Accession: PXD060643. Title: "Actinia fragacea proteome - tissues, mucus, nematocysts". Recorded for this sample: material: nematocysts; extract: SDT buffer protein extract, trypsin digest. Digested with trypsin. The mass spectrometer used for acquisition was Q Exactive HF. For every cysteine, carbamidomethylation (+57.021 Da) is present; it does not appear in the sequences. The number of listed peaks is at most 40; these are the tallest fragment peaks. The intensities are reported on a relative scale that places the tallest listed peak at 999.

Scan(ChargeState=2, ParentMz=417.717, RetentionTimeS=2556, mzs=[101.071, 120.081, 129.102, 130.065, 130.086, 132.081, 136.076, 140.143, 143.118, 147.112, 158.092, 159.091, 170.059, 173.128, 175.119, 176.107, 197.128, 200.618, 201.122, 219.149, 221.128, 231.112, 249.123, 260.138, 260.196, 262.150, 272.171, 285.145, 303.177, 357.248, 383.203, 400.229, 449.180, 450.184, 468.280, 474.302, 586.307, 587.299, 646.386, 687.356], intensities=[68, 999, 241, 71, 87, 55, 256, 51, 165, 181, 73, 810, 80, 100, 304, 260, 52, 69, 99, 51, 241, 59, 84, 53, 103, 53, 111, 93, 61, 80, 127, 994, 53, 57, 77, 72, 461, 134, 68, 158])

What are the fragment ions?
120.08 = F immonium; 158.09 = y1-NH3; 159.09 = W immonium; 175.12 = y1; 200.62 = y4^2; 221.13 = a2; 231.11 = b2-H2O; 249.12 = b2; 285.15 = y5-NH3^2; 303.18 = y3; 383.20 = y4-NH3; 400.23 = y4; 586.31 = y5; 687.36 = y6

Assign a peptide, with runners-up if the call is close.
FTWPGAR - high, 99%